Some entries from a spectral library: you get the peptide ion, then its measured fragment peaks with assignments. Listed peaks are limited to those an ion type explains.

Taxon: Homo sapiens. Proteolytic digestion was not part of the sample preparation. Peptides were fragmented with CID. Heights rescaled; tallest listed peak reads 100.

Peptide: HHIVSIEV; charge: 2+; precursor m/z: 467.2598
183.113 5 (internal SI-H2O);
201.123 1 (internal SI);
229.118 16 (y2-H2O);
243.133 1 (internal IE);
247.129 7 (y2);
275.125 1 (b2);
330.166 3 (internal SIE);
335.195 5 (b6-H2O^2+);
344.199 2 (b6^2+);
360.210 2 (y3);
388.208 2 (b3);
399.715 2 (b7-H2O^2+);
408.721 100 (b7^2+);
429.233 2 (y4-H2O);
447.245 5 (y4);
487.277 12 (b4);
546.313 1 (y5);
556.298 3 (b5-H2O);
574.310 5 (b5);
669.383 10 (b6-H2O);
687.394 26 (b6);
816.437 21 (b7)
Confidence in the match: 99%

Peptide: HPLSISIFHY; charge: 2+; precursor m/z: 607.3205
235.118 36 (b2);
301.129 10 (y2-H2O);
319.139 27 (y2);
330.192 34 (b3-H2O);
466.207 9 (y3);
507.780 90 (b9-H2O^2+);
516.786 64 (b9^2+);
529.782 7 (y9-H2O^2+);
538.792 50 (y9^2+);
730.425 14 (b7-H2O);
866.440 45 (y7);
877.493 100 (b8-H2O);
895.503 23 (b8);
979.523 62 (y8);
1076.579 20 (y9)
Confidence in the match: 99%

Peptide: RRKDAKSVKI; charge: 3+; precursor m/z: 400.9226
132.102 5 (y1);
221.156 10 (b3^2+);
260.197 8 (y2);
269.664 5 (b4-H2O^2+);
278.669 67 (b4^2+);
313.210 8 (b2);
378.237 8 (b6^2+);
462.281 21 (b8-H2O^2+);
462.776 15 (b8-NH3^2+);
471.286 100 (b8^2+);
526.331 6 (b9-H2O^2+);
526.822 11 (b9-NH3^2+);
535.334 100 (b9^2+);
556.334 8 (b4);
645.431 17 (y6)
Confidence in the match: 99%

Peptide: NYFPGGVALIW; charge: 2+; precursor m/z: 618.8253
205.098 12 (y1);
278.113 12 (b2);
318.181 13 (y2);
425.182 72 (b3);
431.265 5 (y3);
502.303 49 (y4);
522.235 3 (b4);
718.322 4 (b7-NH3);
735.347 68 (b7);
806.385 5 (b8);
812.467 100 (y8);
902.434 3 (b9-NH3);
919.469 17 (b9);
1015.525 3 (b10-NH3);
1032.551 51 (b10)
Confidence in the match: 99%

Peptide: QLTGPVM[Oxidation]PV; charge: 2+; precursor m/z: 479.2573
197.128 1 (y2-H2O);
215.139 72 (y2);
242.150 2 (b2);
326.171 3 (b3-NH3);
343.197 2 (b3);
344.164 1 (y3-H2O);
362.174 13 (y3);
383.192 1 (b4-NH3);
461.246 7 (y4);
558.295 4 (y5);
578.329 3 (b6-H2O);
579.313 3 (b6-NH3);
596.340 9 (b6);
615.317 7 (y6);
716.366 4 (y7);
725.365 22 (b7-H2O);
743.376 100 (b7)
Confidence in the match: 99%